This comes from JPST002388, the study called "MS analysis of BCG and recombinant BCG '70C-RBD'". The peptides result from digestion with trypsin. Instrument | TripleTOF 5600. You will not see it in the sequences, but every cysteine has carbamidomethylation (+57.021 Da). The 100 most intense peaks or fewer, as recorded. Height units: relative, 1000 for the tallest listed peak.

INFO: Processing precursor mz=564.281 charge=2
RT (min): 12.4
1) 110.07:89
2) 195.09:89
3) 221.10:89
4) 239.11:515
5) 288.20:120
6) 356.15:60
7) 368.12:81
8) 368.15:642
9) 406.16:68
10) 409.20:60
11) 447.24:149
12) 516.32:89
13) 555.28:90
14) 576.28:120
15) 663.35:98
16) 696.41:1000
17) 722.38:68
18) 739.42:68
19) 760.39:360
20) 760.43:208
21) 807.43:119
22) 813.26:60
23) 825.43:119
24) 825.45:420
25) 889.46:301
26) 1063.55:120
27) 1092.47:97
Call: THEPM[+15.9949]EVLR (prob. 99%)
Mods: oxidation on M5
Bond coverage: 4 of 8
Neutral mass: 1126.547 Da
Order not shown by the fragments: T1-H2, M5-V7, L8-R9
Fragment ions: 110.07 -> imm. H; 221.10 -> b2-H2O+; 239.11 -> b2+; 288.20 -> y2+; 368.15 -> b3+; 555.28 -> precursor-H2O++; 663.35 -> y5+; 760.39 -> y6+